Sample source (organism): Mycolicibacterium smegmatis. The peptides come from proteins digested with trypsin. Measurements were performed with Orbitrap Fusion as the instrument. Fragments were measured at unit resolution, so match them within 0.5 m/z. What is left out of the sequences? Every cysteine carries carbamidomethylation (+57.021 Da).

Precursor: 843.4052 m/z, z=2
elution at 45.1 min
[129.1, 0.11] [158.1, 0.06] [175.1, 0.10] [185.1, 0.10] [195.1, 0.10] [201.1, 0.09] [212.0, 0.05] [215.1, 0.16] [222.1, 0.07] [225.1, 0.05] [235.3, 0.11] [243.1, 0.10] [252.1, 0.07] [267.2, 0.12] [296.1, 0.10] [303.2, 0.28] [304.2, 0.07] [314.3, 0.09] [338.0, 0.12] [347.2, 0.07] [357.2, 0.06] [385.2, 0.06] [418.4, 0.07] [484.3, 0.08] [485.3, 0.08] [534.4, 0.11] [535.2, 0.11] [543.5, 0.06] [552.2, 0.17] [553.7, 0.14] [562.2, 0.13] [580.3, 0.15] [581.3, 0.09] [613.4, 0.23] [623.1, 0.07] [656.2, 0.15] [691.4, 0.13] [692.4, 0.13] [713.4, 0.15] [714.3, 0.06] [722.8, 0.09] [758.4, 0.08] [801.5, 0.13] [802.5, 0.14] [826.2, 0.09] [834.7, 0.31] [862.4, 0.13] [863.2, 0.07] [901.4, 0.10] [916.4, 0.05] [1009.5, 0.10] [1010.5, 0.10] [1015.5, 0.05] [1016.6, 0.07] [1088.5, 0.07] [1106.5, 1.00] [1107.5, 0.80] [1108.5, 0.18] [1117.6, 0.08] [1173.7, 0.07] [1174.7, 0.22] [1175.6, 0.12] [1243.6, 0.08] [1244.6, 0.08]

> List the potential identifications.
EIAEHPFGNPNFTGR
Conf.: 0.99

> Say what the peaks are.
175.1 -> y1, 691.4 -> y6, 862.4 -> y8, 1009.5 -> y9, 1106.5 -> y10, 1243.6 -> y11, 243.1 -> b2, 314.3 -> b3, 580.3 -> b5, 158.1 -> y1-NH3, 1088.5 -> y10-H2O, 225.1 -> b2-H2O, 296.1 -> b3-H2O, 562.2 -> b5-H2O, 552.2 -> a5, 215.1 -> a2 or y2-NH3, 834.7 -> parent-H2O²⁺, 863.2 -> y8 iso1, 1107.5 -> y10 iso1, 1244.6 -> y11 iso1

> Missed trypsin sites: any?
There are none.

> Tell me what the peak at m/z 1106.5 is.
Assignment for m/z 1106.5: y10, i.e. the last 10 residues (PFGNPNFTGR), charge 1+.

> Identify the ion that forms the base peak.
At m/z 1106.5: y10, corresponding to the last 10 residues (PFGNPNFTGR), charge 1+.

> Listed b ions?
b2, b3 and b5.